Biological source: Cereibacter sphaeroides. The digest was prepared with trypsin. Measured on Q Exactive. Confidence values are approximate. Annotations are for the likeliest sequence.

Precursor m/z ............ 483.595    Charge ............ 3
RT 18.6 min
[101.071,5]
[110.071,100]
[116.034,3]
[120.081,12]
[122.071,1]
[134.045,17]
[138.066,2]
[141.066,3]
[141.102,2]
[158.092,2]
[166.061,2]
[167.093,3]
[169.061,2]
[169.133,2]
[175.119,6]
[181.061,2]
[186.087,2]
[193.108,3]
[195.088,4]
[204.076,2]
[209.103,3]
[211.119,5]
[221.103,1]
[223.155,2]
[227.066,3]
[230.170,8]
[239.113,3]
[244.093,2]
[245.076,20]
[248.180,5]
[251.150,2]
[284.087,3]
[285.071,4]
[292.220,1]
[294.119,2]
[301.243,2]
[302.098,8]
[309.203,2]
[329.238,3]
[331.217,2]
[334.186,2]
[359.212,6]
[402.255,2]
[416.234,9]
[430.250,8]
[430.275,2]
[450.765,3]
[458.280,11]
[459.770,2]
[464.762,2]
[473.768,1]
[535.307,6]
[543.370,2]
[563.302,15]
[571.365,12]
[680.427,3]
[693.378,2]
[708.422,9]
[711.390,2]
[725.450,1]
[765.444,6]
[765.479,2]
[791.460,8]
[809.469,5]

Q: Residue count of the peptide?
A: 11 residues long.

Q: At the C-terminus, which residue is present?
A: The residue is aspartate (D).

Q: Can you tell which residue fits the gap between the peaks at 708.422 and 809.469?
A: Spacing 101.047 -> threonine (T), residue mass 101.048.

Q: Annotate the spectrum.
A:
mz,ion
110.071,imm(H)
245.076,y2-NH3
134.045,y1
571.365,b3
458.280,b2
708.422,b4
302.098,y3-NH3
791.460,b5-H2O
230.170,whole tag
809.469,b5
101.071,imm(Q)
211.119,int(HT-CO)
116.034,y1-H2O
680.427,a4
239.113,int(HT)
329.238,b1
223.155,int(LH-CO)
186.087,int(GQ)
244.093,y2-H2O
251.150,int(LH)
301.243,a1
543.370,a3
158.092,int(GQ-CO)
464.762,b6-H2O^2+
221.103,int(HT-H2O)
473.768,b6^2+

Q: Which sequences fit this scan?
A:
  (tmt)-VELHTHLAGQD (very high)

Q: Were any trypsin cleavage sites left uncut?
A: No site was missed.

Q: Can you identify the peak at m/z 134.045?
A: The peak at m/z 134.045 is assigned to y1, which represents the last residue (D), charge 1+.

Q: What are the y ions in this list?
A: y1.

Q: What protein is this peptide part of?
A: Copper chaperone PCu(A)C (D1114_16400, A0AAX1UHT2), residues 69 to 79.